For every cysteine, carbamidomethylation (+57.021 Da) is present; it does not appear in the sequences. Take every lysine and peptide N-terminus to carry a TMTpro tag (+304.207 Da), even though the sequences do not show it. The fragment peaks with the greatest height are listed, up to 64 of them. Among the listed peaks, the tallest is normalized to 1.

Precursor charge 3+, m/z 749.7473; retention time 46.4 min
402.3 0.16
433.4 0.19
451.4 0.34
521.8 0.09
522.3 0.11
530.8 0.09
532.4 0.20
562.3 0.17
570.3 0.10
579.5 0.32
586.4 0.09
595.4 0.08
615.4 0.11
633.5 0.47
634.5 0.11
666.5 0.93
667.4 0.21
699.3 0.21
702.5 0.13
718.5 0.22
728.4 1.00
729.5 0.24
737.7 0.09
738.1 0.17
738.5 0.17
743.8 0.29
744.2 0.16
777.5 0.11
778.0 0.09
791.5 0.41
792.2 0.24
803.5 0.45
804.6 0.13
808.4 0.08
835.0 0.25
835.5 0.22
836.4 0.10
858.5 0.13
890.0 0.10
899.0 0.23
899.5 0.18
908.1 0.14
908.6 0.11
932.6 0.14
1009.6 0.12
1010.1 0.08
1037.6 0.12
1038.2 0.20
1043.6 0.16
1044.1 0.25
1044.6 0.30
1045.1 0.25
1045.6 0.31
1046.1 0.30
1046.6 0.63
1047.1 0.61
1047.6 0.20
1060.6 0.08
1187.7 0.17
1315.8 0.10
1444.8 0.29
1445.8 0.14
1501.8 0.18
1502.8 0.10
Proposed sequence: QVTIPSQEQEHSQK
Confidence: 0.99
Other contenders: none
Modified residues: only the fixed ones; Molecular formula: C84[13C]14H161N23[15N]4O32; Mass error: +2.2 ppm; Explained intensity: 47%; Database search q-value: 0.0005; Measured neutral mass: 2246.220 Da
Peak identities: 451.4 (y1), 579.5 (y2), 666.5 (y3), 803.5 (y4), 402.3 (y4²⁺), 932.6 (y5), 1060.6 (y6), 530.8 (y6²⁺), 595.4 (y7²⁺), 1501.8 (y10), 858.5 (y12²⁺), 908.1 (y13²⁺), 433.4 (b1), 532.4 (b2), 633.5 (b3), 1187.7 (b8), 1315.8 (b9), 1444.8 (b10), 791.5 (b11²⁺), 835.0 (b12²⁺), 1043.6 (y6-NH3), 615.4 (b3-H2O), 890.0 (b13-H2O²⁺), 899.0 (b13²⁺ or y13-H2O²⁺), 743.8 (parent-H2O³⁺), 634.5 (b3+i), 667.4 (y3+i), 804.6 (y4+i), 1445.8 (b10+i), 1502.8 (y10+i)

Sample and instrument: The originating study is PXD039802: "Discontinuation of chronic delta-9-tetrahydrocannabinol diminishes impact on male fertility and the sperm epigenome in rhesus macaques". Species sampled: Macaca mulatta. Proteins were digested with trypsin. The spectra were recorded on Orbitrap Fusion. Fragment masses are of low resolution, good to about 0.5 m/z.